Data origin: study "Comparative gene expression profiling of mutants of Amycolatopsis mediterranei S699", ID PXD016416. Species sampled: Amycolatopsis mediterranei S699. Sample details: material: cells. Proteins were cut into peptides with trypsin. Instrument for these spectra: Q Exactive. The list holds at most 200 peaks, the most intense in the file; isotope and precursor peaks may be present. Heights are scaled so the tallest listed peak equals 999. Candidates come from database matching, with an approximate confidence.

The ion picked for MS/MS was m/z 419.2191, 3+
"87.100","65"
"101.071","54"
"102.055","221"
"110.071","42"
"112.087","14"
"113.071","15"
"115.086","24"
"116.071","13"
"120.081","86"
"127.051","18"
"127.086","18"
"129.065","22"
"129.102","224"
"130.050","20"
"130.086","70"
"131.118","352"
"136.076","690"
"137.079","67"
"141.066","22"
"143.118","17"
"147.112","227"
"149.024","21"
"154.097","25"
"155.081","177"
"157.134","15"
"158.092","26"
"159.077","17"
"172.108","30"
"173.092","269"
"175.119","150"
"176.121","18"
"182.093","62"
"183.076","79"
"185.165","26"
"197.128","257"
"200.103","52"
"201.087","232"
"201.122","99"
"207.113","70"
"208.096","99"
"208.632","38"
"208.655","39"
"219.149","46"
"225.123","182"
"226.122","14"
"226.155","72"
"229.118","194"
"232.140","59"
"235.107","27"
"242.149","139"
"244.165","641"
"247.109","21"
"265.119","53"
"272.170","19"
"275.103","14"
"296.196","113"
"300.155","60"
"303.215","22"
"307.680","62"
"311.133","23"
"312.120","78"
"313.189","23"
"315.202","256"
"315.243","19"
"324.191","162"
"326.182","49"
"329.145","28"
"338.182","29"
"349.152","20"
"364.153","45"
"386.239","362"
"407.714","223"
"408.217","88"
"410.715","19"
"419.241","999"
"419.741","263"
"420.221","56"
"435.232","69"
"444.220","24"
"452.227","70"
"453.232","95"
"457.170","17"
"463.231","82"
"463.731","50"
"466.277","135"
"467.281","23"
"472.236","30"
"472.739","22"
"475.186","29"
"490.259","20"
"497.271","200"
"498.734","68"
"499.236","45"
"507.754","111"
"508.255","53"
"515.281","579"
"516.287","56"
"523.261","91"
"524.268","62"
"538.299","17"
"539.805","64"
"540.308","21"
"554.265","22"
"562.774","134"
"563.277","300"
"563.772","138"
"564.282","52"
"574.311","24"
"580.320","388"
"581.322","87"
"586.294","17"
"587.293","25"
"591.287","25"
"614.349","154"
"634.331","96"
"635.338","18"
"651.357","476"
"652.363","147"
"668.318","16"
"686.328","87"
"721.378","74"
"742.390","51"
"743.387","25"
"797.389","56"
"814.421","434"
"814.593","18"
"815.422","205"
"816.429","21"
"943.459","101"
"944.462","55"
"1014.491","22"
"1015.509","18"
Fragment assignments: y1+ +K at 147.112; y2+ +R at 303.215; y3+ +Y at 466.277; y4+ +N at 580.320; y5+ +A at 651.357; y5++ at 326.182; y6+ +Y at 814.421; y6++ at 407.714; y7+ +E at 943.459; y7++ at 472.236; y8+ +A at 1014.491; y8++ at 507.754; b2+ +LQ at 242.149; b3+ +A at 313.189; y1-H2O+ at 129.102; y1-NH3+ at 130.086; y5-NH3+ at 634.331; y6-NH3+ at 797.389; y7-H2O++ at 463.231; y9-H2O++ at 562.774; b2-NH3+ at 225.123; int QAE-H2O at 311.133; int QAE at 329.145; int YAN at 349.152; int AEY at 364.153; immonium Q at 101.071; immonium E at 102.055; immonium R-NH3 at 112.087; immonium Y at 136.076; immonium Y M+1 at 137.079; y6++ M+1 at 408.217; y7-H2O++ M+1 at 463.731; y3+ M+1 at 467.281; y7++ M+1 at 472.739; y8++ M+1 at 508.255; y4+ M+1 at 581.322; y5-NH3+ M+1 at 635.338; y5+ M+1 at 652.363; y6+ M+1 at 815.422; y6+ M+2 at 816.429; y7+ M+1 at 944.462
Proposed sequence: LQAEYANYRK
Match probability: 99%
Share of listed intensity explained: 37%
Bond coverage: 8 of 9
From protein: Protein GrpE (grpE, A0A9R0P7P7)